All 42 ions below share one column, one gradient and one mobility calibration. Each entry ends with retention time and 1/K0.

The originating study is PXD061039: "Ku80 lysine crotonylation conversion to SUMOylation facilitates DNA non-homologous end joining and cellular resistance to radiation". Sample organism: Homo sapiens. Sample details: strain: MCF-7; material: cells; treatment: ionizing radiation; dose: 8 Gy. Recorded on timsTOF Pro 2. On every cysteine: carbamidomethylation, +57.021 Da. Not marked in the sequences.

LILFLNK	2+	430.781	47.3	0.794
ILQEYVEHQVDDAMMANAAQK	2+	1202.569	49.3	1.332
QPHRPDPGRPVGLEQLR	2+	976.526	12.8	1.134
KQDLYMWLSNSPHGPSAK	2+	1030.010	34.1	1.263
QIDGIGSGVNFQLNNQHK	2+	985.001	35.4	1.267
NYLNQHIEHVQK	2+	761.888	7.7	1.072
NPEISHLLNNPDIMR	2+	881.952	44.5	1.147
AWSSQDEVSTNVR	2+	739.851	16.9	1.004
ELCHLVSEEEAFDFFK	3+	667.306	67.6	0.929
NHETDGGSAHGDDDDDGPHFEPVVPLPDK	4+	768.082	35.9	0.983
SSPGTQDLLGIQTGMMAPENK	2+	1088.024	54.3	1.220
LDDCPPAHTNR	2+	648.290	4.5	0.930
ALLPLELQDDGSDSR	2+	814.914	53.5	1.104
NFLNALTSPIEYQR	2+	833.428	64.3	1.085
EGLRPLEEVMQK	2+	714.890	32.8	1.007
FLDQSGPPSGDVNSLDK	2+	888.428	33.2	1.085
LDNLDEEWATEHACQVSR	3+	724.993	33.2	0.960
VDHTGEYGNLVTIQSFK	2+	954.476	41.3	1.157
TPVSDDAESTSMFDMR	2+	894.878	39.8	1.087
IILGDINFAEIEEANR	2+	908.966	72.1	1.130
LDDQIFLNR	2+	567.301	37.4	0.904
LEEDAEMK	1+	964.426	6.9	1.159
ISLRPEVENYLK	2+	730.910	38.7	1.063
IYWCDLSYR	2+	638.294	43.6	0.960
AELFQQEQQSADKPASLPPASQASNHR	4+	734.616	23.2	1.013
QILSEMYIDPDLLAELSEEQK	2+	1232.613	82.3	1.333
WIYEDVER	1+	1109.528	30.1	1.250
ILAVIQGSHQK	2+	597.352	10.6	0.961
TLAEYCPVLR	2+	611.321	32.8	0.926
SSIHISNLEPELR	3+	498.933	33.4	0.804
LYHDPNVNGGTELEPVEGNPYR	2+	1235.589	32.1	1.262
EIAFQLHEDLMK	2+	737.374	44.0	1.031
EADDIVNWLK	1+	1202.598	56.7	0.861
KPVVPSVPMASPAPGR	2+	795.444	26.8	1.053
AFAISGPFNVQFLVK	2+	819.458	79.3	1.109
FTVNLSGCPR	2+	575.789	27.2	0.895
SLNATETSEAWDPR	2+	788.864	24.9	1.046
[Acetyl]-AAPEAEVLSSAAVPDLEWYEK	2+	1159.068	82.3	1.341
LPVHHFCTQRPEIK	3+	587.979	9.9	0.840
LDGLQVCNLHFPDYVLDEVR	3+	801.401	76.0	0.946
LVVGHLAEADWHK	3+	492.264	23.5	0.835
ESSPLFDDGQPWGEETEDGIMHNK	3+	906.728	53.1	0.982